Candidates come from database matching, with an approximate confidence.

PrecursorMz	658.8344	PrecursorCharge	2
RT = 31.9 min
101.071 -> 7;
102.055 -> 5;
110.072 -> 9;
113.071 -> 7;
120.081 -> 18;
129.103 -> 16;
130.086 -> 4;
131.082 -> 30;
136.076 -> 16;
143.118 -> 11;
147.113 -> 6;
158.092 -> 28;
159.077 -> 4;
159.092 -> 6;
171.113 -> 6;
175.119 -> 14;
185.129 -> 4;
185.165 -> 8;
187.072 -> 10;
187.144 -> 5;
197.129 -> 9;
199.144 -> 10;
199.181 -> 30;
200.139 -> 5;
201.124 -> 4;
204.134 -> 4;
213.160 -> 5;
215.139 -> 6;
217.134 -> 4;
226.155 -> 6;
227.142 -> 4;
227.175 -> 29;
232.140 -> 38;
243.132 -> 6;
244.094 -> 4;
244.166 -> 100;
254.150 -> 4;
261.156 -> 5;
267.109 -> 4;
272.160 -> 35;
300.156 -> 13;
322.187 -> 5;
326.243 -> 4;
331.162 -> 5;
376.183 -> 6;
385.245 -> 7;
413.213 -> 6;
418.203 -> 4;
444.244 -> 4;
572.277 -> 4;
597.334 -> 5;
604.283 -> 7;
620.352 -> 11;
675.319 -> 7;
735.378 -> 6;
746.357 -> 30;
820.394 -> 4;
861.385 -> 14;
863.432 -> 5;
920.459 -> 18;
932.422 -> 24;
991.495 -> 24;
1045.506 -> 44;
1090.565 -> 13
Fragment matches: y1 +R 175.119, y2 +G 232.140, y4 +AD 418.203, y5 +W 604.283, y6 +A 675.319, y7 +A 746.357, y8 +D 861.385, y9 +A 932.422, y10 +L 1045.506, b1 +[+57.0215]-T 159.077, b2 +I 272.160, b3 +L 385.245, y1-NH3 158.092, b2-H2O 254.150, a1 131.082, a2 244.166, int. LA 185.129, int. AD 187.072, int. IL-CO 199.181, int. IL 227.175, int. ADG 244.094, int. LAD 300.156, immonium W 159.092
Peptide: [+57.0215]-TILADAAWADGR (prob. 0.80)
Observed mass: 1315.654 Da

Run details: The specimen is from Methylomonas sp. The study asks why a single-point mutation (L219M) in alanyl-tRNA synthetase raises lactate tolerance in the methanotroph Methylomonas sp. DH-1. Whole-cell proteomes of strains carrying wild-type AlaRS or AlaRS L219M were compared under normal growth and lactate stress. Experimental condition: strain: DH-1; material: cells; medium: nitrate mineral salts medium with 20% methane. Enzyme: trypsin. The measurements used Q Exactive Plus as the mass spectrometer and HCD for fragmentation.